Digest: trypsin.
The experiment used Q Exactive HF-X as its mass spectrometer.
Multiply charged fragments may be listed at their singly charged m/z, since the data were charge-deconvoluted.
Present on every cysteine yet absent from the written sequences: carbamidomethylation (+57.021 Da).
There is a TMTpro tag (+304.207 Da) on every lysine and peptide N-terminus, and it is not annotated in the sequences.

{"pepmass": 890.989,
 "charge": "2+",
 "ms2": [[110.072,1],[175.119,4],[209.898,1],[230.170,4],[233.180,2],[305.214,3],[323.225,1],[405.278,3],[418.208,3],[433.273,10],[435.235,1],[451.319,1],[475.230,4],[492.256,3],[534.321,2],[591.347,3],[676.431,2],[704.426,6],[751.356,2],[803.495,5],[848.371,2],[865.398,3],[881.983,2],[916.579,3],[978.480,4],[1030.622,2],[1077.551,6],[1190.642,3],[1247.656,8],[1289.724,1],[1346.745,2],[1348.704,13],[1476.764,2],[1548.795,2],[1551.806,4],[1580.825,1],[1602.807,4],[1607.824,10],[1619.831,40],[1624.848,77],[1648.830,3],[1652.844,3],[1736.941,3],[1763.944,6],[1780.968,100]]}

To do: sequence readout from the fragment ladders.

In neutral form, the 2+ precursor at m/z 890.989 has a mass of 1779.963 Da.

From a start of water plus a proton (19.018), the y ions read from the C-terminal end:
y1 175.119: +156.101 = R
y3 435.235: +260.116 = maybe L/I + M(+15.99), or P + Y; order not shown
y4 492.256: +57.021 = G
y6 751.356: +259.100 = maybe C(+57.02) + V, or M + Q; order not shown
y7 865.398: +114.042 = N
y8 978.480: +113.082 = L/I
y9 1077.551: +99.071 = V
y11 1247.656: +170.105 = maybe A + V, or G + L/I; order not shown
y12 1348.704: +101.048 = T
From the final y ion to the whole peptide (MH+): 432.27 = Q with the terminal +304.21

b series | from N-terminus | start H+ (1.007):
b1 433.273: +432.266 = Q with the terminal +304.21
b2 534.321: +101.048 = T
b3 591.347: +57.026 = G
b4 704.426: +113.079 = L/I
b5 803.495: +99.069 = V
b6 916.579: +113.084 = L/I
b7 1030.622: +114.043 = N
b8 1190.642: +160.020 = C(+57.02)
b9 1289.724: +99.082 = V
b10 1346.745: +57.021 = G
End of the b ladder to MH+ - H2O: 416.22 = residues not identified by this step

Reading, N- to C-terminus: QTGLVLNCVG[gap 260.116]R (unresolved stretches are given as masses). Mass does not tell L from I, so L stands for either.

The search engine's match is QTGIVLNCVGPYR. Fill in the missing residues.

The gap of 260.116 is PY, calculated 260.116.
The peptide's calculated mass is 1779.963 Da.

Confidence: 0.99
Peak identities: 175.12 = y1, 305.21 = whole tag, 405.28 = a1, 418.21 = y3-NH3, 433.27 = b1, 435.24 = y3, 475.23 = y4-NH3, 492.26 = y4, 534.32 = b2, 591.35 = b3, 676.43 = a4, 704.43 = b4, 751.36 = y6, 803.50 = b5, 848.37 = y7-NH3, 865.40 = y7, 881.98 = precursor-H2O(2+), 916.58 = b6, 978.48 = y8, 1030.62 = b7, 1077.55 = y9, 1190.64 = b8, 1247.66 = y11, 1289.72 = b9, 1346.75 = b10, 1348.70 = y12, 1780.97 = precursor